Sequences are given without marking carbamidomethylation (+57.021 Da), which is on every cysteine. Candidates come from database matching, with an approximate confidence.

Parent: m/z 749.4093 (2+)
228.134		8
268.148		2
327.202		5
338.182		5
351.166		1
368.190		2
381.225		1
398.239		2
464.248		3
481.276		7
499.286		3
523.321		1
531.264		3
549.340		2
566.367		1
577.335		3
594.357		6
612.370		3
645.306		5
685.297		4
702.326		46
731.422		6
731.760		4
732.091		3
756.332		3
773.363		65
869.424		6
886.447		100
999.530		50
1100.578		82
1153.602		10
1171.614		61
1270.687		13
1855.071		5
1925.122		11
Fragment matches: 531.264 [y5] | 645.306 [y6 +N] | 702.326 [y7 +G] | 773.363 [y8 +A] | 886.447 [y9 +I] | 999.530 [y10 +I] | 1100.578 [y11 +T] | 1171.614 [y12 +A] | 1270.687 [y13 +V] | 228.134 [b2 +LN] | 327.202 [b3 +V] | 398.239 [b4 +A] | 499.286 [b5 +T] | 612.370 [b6 +I] | 685.297 [y7-17] | 756.332 [y8-17] | 869.424 [y9-17] | 1153.602 [y12-18] | 481.276 [b5-18] | 594.357 [b6-18]
Proposed sequence: LNVATIIAGNGNNAR 99%
Modifications: none
Formula: C62H108N22O21
Matched intensity: 90%
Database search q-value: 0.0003
Species: Physcomitrium patens
Observed mass: 1496.804 Da

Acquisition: The sample material stems from Physcomitrium patens. The proteins were cleaved with trypsin. Instrument for these spectra: LTQ Orbitrap Velos.